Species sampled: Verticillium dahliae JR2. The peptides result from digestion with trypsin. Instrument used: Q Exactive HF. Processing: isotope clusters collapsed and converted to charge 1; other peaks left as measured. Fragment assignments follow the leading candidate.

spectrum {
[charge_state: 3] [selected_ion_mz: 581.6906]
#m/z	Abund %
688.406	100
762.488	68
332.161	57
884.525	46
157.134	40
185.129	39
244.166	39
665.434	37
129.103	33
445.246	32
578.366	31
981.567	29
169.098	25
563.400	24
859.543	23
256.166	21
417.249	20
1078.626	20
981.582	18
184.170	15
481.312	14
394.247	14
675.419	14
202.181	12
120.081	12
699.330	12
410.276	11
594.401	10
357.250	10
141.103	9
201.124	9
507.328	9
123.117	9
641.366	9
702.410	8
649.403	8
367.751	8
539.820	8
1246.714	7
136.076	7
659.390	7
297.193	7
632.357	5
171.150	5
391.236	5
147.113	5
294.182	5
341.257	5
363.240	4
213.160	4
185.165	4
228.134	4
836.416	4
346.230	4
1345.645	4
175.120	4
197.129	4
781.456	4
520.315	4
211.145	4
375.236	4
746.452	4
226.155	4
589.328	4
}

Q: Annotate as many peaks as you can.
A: [(147.113, "y(1)"), (244.166, "y(2)"), (357.250, "y(3)"), (520.315, "y(4)"), (688.406, "y(6)"), (884.525, "y(8)"), (981.582, "y(9)"), (1078.626, "y(10)"), (539.820, "y(10)²⁺"), (1246.714, "y(12)"), (185.129, "b(2)"), (256.166, "b(3)"), (594.401, "b(6)"), (665.434, "b(7)"), (762.488, "b(8)"), (859.543, "b(9)"), (129.103, "y(1)-H2O"), (226.155, "y(2)-H2O"), (157.134, "a(2)"), (141.103, "int(PA-CO)"), (169.098, "int(PA)"), (197.129, "int(PV)"), (211.145, "int(LP)"), (294.182, "int(PPV)"), (297.193, "int(KPA)"), (332.161, "int(PAY)"), (391.236, "int(PPPV)"), (394.247, "int(KPAP)"), (410.276, "int(ALKP)"), (445.246, "int(PAYL)"), (641.366, "int(PVPAYL)"), (136.076, "immonium Y")]

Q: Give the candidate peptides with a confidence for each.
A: LAALKPAPPPVPAYLPK (very high)